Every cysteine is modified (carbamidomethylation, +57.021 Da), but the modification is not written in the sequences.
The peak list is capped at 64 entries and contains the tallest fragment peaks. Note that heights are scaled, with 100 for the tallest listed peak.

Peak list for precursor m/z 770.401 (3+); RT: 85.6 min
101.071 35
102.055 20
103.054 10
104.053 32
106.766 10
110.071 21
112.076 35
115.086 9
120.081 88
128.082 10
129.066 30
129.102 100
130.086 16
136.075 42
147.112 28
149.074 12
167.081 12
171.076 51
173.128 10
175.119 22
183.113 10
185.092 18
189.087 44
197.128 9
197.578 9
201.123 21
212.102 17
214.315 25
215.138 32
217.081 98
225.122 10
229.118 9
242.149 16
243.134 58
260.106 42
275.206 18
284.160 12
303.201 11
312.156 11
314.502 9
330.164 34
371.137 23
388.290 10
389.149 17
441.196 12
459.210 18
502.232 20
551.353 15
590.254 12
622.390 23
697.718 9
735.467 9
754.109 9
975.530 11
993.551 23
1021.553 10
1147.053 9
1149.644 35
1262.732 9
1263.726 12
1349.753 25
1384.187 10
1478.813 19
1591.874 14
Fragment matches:
  101.071 immonium Q
  102.055 immonium E
  104.053 immonium M
  129.102 y1-H2O
  130.086 y1-NH3
  136.075 immonium Y
  147.112 y1
  189.087 a2
  217.081 b2
  275.206 y2
  312.156 b3-H2O
  330.164 b3
  371.137 internal EMQ-H2O
  388.290 y3
  389.149 internal EMQ
  441.196 b4-H2O
  459.210 b4
  502.232 internal LEMQ
  551.353 y4
  590.254 b5
  622.390 y5
  735.467 y6
  993.551 y8
  1149.644 y9
  1262.732 y10
  1263.726 y10 iso1
  1349.753 y11
  1478.813 y12
  1591.874 y13
Rank 1: TDLEMQIESLK[Formyl]EELAYLKK
Conf.: 0.85
Mods: formylation on K11 | Elemental formula: C102H169N23O35S | Cleavages seen: 16 of 18 | Protein: Keratin, type I cytoskeletal 19 (Krt19, P19001) | Location: 201-219 | Protein's organism: Mus musculus | Residues whose order the peaks leave open: T1-D2

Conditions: Species sampled: Mus musculus. Sample conditions: strain: Fh1-/- clone 1 cell line; material: cells; genotype: Fh1 knockout; time: 48 hours culture; extract: RIME immunoprecipitation, on-bead tryptic digest. The peptides result from digestion with trypsin. The instrument was Q Exactive HF, and the fragmentation method was HCD.